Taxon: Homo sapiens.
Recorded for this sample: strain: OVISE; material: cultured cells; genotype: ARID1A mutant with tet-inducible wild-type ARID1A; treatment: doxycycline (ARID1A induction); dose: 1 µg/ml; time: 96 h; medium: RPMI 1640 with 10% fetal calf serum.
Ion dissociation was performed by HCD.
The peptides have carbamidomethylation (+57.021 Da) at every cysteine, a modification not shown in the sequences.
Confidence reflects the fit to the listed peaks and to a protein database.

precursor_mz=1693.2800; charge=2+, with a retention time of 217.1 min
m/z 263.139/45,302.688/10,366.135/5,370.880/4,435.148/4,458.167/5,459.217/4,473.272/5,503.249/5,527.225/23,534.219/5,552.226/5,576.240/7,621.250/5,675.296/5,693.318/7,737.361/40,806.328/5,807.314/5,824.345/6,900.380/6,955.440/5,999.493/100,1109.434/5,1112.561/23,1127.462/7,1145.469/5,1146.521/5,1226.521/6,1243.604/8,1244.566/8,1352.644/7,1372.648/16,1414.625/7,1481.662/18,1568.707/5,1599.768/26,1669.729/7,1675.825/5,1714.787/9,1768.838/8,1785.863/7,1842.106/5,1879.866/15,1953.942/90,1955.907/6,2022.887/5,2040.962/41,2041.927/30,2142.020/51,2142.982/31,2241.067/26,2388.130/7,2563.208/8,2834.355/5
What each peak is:
- y2, 263.139
- y4, 473.272
- y8, 999.493
- y9, 1112.561
- y10, 1243.604
- y11, 1372.648
- y13, 1599.768
- y14, 1714.787
- y15, 1785.863
- y17, 1953.942
- y18, 2040.962
- y19, 2142.020
- y20, 2241.067
- y21, 2388.130
- y26, 2834.355
- b3, 366.135
- b5, 552.226
- b8, 824.345
- b11, 1145.469
- b12, 1244.566
- b21, 2142.982
- y15-NH3, 1768.838
- b4-H2O, 435.148
- b5-H2O, 534.219
- b6-H2O, 621.250
- b8-H2O, 806.328
- b8-NH3, 807.314
- b11-H2O, 1127.462
- b12-H2O, 1226.521
- b14-H2O, 1414.625
- int. YEPI, 503.249
- int. PHYE, 527.225
- int. PHYEPI, 737.361
Peptide matches: {"YDSSVSGQSSFVTSPAADNIEMLPHYEPIPF": 0.99}
PTMs: none
Explained intensity: 78%
Bond coverage: 17 of 30
Protein match: OCIA domain-containing protein 1 (OCIAD1, Q9NX40)
Location: 134-164
Organism: Homo sapiens
Precursor neutral mass: 3384.545 Da
Order taken from the database: Y1-S3, S4-V5, S6-Q8, P15-A16, N19-I20, P24-E27, P28-I29, P30-F31